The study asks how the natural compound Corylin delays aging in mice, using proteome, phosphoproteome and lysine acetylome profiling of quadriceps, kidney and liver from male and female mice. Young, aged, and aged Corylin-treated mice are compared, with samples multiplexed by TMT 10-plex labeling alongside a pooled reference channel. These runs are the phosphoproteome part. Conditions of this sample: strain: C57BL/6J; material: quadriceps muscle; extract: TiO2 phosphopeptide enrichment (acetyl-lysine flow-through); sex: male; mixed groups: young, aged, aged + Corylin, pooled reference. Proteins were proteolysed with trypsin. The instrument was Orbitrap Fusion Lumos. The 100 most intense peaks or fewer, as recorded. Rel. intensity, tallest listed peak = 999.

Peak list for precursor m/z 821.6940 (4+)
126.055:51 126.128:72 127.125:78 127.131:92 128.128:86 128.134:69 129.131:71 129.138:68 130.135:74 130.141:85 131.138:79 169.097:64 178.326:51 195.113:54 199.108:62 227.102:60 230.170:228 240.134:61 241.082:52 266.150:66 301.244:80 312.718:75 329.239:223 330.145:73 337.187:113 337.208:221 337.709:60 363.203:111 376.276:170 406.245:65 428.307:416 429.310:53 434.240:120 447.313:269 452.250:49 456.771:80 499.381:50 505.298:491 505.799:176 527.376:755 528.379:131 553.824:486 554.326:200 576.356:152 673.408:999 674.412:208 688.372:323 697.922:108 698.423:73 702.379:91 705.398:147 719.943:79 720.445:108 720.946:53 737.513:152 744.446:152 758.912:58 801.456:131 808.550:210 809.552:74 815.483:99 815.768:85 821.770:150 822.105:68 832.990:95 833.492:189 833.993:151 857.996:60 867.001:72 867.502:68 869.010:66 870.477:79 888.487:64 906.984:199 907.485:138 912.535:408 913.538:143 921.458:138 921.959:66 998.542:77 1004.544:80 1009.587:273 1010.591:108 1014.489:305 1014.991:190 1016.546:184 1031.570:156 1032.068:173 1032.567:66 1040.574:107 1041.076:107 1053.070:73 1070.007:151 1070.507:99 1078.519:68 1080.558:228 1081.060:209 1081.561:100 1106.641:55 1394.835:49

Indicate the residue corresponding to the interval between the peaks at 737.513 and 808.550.
For a gap of 71.037, the match is alanine (A), with residue mass 71.037.

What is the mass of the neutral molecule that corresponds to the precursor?
In daltons, 3282.747, from (m/z − 1.00728) × 4.

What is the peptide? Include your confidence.
(tmt)-VVVPIAPTYRS(ph)PGPSPYSPPPAAPEAK(tmt), 95%

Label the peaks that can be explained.
y_4 673.408 | b_3 527.376 | y_8++ 505.298 | y_9++ 553.824 | b_2 428.307 | y_7 912.535 | y_8 1009.587 | y_2 447.313 | b_18-H2O++ 1080.558 | intact tag 230.170 | b_1 329.239 | y_4++ 337.208 | b_6 808.550 | b_18-H2O++ M+1 1081.060 | y_4 M+1 674.412 | y_9++ M+1 554.326 | b_15-H2O++ 906.984 | y_8++ M+1 505.799 | y_1 376.276 | y_3 576.356 | b_5 737.513 | y_5 744.446 | y_7 M+1 913.538 | b_15-H2O++ M+1 907.485 | b_3 M+1 528.379 | int(PPPAA) 434.240 | int(PPAA) 337.187 | int(PPPA) 363.203 | y_8 M+1 1010.591 | b_11-H3PO4++ 697.922 | b_18-H3PO4++ 1040.574 | b_18-H3PO4++ M+1 1041.076 | b_18-H2O++ M+2 1081.561 | y_6 815.483 | reporter ion 127.131 | reporter ion 128.128 | reporter ion 130.141 | y_7++ 456.771 | a_1 301.244 | reporter ion 131.138 | reporter ion 127.125 | b_6 M+1 809.552 | reporter ion 130.135 | b_11-H3PO4++ M+1 698.423 | b_15-H3PO4++ 867.001 | reporter ion 126.128 | reporter ion 129.131 | reporter ion 128.134 | reporter ion 129.138 | b_15-H3PO4++ M+1 867.502 | int(PPA) 266.150 | int(AP) 169.097 | int(PT) 199.108 | int(PAA) 240.134 | y_4++ M+1 337.709 | int(PE) 227.102 | y_9 1106.641 | int(PP) 195.113 | b_2 M+1 429.310 | a_3 499.381 | b_11-H3PO4 1394.835

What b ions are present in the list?
b1, b2, b3, b5 and b6.

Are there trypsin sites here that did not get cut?
No cut occurred after R10, so the count is 1.

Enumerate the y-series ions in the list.
y1, y2, y3, y4, y5, y6, y7, y8 and y9.